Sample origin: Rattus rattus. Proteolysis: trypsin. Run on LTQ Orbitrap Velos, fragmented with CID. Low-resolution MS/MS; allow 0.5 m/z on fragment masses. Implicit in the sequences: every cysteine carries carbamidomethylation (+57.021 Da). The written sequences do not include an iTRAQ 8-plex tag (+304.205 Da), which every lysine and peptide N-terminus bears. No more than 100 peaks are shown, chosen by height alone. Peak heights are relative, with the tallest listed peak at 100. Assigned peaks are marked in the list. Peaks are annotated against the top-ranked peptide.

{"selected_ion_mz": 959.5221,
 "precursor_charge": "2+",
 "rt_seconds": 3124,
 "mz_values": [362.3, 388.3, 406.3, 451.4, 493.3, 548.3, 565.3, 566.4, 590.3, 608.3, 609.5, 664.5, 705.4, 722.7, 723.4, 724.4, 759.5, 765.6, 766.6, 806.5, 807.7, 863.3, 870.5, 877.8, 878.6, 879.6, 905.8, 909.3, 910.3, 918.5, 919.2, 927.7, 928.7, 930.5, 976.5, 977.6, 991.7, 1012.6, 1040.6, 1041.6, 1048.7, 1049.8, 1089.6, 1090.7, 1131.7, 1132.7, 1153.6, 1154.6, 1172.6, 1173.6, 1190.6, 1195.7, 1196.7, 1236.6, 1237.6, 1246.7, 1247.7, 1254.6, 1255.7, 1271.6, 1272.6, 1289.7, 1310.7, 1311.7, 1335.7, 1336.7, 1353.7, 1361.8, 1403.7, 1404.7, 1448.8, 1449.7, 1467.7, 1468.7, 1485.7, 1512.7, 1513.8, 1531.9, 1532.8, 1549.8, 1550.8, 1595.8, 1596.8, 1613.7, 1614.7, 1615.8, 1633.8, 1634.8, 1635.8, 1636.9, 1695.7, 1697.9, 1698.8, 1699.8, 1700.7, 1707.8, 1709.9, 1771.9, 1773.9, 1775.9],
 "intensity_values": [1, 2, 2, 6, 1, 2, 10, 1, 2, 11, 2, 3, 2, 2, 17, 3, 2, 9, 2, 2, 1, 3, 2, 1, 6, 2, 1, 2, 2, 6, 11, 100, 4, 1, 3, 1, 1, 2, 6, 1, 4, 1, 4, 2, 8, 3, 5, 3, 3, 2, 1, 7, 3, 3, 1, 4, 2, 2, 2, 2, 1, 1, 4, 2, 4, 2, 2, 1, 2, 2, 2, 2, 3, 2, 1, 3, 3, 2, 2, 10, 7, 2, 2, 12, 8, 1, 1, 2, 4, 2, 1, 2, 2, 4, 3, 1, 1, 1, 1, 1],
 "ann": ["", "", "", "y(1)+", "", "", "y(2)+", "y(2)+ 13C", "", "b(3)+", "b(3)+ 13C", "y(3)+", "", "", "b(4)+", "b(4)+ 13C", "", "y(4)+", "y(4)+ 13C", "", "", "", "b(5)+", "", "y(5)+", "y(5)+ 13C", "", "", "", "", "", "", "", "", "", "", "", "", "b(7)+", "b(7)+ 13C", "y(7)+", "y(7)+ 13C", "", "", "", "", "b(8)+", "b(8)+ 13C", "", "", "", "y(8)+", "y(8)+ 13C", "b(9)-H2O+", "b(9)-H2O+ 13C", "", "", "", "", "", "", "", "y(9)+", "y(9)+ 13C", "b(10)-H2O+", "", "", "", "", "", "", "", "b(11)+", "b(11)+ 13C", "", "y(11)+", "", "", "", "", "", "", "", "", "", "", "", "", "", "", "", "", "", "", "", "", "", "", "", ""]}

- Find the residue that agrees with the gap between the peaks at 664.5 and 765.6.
  Difference 101.1, in line with threonine (T) (residue mass 101.0).

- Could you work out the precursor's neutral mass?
  1917.030 Da [(m/z − 1.00728) × 2].

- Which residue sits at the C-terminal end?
  K, lysine.

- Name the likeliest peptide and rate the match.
  TSDDM(+15.99)GLLTVNK
How sure: firm

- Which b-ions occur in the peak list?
  b3, b4, b5, b7, b8 and b11.

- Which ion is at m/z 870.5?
  The identity of the m/z 870.5 peak is b(5)+: the first 5 residues (TSDDM), charge 1+.